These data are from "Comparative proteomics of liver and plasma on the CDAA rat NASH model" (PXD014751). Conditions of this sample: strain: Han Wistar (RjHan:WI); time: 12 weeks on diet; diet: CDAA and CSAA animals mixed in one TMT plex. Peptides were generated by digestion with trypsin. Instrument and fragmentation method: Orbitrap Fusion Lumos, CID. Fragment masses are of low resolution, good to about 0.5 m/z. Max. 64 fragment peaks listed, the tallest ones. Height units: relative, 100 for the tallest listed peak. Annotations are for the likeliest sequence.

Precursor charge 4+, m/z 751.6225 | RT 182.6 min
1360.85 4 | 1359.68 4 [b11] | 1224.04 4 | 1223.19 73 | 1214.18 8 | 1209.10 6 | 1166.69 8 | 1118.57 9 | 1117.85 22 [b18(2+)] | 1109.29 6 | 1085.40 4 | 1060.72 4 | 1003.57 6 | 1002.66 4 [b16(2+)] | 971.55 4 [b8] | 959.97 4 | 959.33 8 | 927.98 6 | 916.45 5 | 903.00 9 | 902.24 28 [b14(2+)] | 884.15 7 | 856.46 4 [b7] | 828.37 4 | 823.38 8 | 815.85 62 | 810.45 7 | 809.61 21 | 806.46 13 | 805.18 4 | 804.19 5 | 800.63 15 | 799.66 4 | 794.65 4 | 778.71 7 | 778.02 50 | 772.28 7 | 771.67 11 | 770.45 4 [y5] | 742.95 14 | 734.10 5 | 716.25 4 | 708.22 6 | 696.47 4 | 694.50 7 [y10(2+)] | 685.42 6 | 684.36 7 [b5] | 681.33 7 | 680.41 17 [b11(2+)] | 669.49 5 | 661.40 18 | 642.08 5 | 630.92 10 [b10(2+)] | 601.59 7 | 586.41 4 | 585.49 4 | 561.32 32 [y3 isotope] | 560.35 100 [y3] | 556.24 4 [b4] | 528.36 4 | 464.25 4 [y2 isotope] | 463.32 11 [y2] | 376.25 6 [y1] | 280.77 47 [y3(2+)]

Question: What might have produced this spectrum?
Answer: (+229.16)-AALAQATDC(+57.02)EVEQWNSDDPIPSK(+229.16) (confidence 99%)

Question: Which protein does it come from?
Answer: RCG54768, isoform CRA_b (rCG_54768, A6IJ79), residues 28 to 50.

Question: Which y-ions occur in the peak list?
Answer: y1, y2, y3, y5 and y10.